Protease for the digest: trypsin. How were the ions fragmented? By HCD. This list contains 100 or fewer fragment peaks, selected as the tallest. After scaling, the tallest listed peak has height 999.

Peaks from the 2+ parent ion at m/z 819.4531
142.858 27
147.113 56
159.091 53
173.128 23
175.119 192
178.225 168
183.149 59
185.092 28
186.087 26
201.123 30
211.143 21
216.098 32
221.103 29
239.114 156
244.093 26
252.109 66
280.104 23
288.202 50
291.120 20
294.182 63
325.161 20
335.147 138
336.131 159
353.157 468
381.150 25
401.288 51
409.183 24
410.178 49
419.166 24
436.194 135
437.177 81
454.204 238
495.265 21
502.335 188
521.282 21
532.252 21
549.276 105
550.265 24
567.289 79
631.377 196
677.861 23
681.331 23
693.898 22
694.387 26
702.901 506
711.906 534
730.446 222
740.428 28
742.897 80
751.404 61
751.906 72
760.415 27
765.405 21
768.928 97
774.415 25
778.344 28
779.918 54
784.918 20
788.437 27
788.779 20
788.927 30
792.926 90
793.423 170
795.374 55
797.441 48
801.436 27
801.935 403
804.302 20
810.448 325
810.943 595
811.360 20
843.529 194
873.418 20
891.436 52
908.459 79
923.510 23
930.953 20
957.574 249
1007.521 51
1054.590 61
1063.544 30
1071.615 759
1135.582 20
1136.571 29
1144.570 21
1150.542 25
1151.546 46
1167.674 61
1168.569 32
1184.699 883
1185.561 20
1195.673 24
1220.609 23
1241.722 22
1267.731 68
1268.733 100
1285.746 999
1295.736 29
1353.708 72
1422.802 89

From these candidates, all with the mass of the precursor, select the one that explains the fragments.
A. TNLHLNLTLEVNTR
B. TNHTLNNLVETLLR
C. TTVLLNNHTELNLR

B (TNHTLNNLVETLLR).

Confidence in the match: 0.99
Peak identities:
y1 175.119
b2 216.098
internal HT-H2O 221.103
internal HT 239.114
internal NH 252.109
y2 288.202
a3 325.161
b3-H2O 335.147
b3-NH3 336.131
b3 353.157
y3 401.288
b4-H2O 436.194
b4-NH3 437.177
b4 454.204
b9-H2O 2+ 495.265
y4 502.335
b5-H2O 549.276
b5-NH3 550.265
b5 567.289
y5 631.377
b6 681.331
y12-H2O 2+ 702.901
y12 2+ 711.906
y6 730.446
y13-NH3 2+ 760.415
y13 2+ 768.928
b7-NH3 778.344
b7 795.374
prec-H2O 2+ 810.448
prec-NH3 2+ 810.943
y7 843.529
b8-NH3 891.436
b8 908.459
y8 957.574
b9 1007.521
y9-NH3 1054.590
y9 1071.615
b10 1136.571
y10-NH3 1167.674
y10 1184.699
y11-H2O 1267.731
y11-H2O M+1 1268.733
y11 1285.746
y12 1422.802